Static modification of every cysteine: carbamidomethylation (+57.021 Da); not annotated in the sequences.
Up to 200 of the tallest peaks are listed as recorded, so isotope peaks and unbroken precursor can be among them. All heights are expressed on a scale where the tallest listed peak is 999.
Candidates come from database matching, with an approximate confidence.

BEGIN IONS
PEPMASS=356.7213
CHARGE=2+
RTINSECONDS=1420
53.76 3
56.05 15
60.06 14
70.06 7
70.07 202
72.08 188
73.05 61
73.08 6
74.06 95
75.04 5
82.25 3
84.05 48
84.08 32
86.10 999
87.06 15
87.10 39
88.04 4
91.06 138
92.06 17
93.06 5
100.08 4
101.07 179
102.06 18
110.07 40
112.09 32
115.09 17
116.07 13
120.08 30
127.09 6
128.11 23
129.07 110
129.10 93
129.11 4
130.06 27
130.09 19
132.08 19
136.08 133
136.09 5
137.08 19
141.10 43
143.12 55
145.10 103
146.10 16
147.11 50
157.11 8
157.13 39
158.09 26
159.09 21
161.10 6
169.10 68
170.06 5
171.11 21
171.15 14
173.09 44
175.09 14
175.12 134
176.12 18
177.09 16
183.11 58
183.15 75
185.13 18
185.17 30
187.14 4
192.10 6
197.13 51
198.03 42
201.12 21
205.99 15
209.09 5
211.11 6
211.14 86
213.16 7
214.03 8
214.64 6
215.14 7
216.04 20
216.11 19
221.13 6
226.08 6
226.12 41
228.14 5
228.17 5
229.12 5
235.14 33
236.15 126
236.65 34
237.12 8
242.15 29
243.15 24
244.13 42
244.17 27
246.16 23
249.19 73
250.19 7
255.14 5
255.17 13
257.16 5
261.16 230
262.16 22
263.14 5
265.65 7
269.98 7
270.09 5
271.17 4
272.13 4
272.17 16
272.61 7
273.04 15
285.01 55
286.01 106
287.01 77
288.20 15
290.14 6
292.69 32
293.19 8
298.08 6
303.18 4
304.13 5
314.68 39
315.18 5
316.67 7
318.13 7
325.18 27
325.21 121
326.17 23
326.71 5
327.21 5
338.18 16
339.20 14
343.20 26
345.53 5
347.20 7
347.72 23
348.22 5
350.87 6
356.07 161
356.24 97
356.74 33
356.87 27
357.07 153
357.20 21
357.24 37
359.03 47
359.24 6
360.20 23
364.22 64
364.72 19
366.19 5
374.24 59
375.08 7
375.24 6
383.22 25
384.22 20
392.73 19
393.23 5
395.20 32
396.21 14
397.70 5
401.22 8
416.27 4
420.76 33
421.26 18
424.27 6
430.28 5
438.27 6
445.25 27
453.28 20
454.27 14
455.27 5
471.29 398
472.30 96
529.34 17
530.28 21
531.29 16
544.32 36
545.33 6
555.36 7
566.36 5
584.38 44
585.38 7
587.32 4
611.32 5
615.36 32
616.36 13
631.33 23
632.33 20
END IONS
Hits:
1. GALPLNK [near certain]
Modified residues: none | Intensity explained: 45% | Protein's organism: Frankia alni | Neutral mass: 711.428 Da | Residues the ladder does not order: G1-A2
Ions assigned: 70.07: immonium P | 84.08: immonium K-NH3 | 86.10: immonium L/I | 87.06: immonium N | 87.10: immonium L/I isotope | 101.07: a2+ | 129.07: b2+ | 129.10: y1-H2O+ | 130.09: y1-NH3+ | 147.11: y1+ | 157.13: AL-CO internal | 183.15: LP-CO internal | 185.13: AL internal | 211.14: LP internal | 228.14: LN internal | 236.15: y4++ | 236.65: y4++ isotope | 242.15: b3+ | 243.15: y2-H2O+ | 244.13: y2-NH3+ | 261.16: y2+ | 262.16: y2+ isotope | 292.69: y5++ | 293.19: y5++ isotope | 339.20: b4+ | 347.72: p-H2O++ | 348.22: p-H2O++ isotope | 374.24: y3+ | 375.24: y3+ isotope | 438.27: LPLN internal | 453.28: y4-H2O+ | 454.27: y4-NH3+ | 455.27: y4-NH3+ isotope | 471.29: y4+ | 472.30: y4+ isotope | 584.38: y5+ | 585.38: y5+ isotope

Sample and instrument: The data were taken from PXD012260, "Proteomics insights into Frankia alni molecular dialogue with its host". This sample is of Frankia alni ACN14a origin. Experimental condition: strain: ACN14a. Proteins were proteolysed with trypsin. The mass spectrometer used for acquisition was Q Exactive.